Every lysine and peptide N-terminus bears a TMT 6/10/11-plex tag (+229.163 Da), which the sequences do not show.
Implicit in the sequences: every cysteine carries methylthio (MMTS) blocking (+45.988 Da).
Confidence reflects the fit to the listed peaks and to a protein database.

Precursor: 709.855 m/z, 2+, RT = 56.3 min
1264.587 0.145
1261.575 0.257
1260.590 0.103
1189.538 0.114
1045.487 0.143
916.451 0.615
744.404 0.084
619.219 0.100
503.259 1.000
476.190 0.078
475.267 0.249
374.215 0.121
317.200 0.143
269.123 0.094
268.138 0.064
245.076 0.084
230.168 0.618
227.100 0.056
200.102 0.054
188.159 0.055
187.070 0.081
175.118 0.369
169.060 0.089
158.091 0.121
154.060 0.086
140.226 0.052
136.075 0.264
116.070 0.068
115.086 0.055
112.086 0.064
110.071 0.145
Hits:
  SGELQGDEAQR, 0.99
Mods: only the fixed ones | Elemental formula: C54[13C]4H96N17[15N]O23 | Monoisotopic mass: 1417.7000 Da | Cleavages seen: 6 of 10 | Order not shown by the fragments: G2-E3, L4-Q5, G6-D7, A9-Q10
Ion assignments: 175.12 (y1+ +R) | 374.22 (y3+ +AQ) | 317.20 (b1+ +S) | 503.26 (b3+ +GE) | 744.40 (b5+ +LQ) | 916.45 (b7+ +GD) | 1045.49 (b8+ +E) | 158.09 (y1-NH3+) | 475.27 (a3+) | 169.06 (int. GE-H2O) | 187.07 (int. GE) | 200.10 (int. AQ) | 245.08 (int. DE) | 112.09 (imm. R-NH3) | 230.17 (cleaved tag)

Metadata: The study covers Mus musculus and Rattus norvegicus. Enzyme used for proteolysis: trypsin. Mass spectrometer used: Q Exactive HF.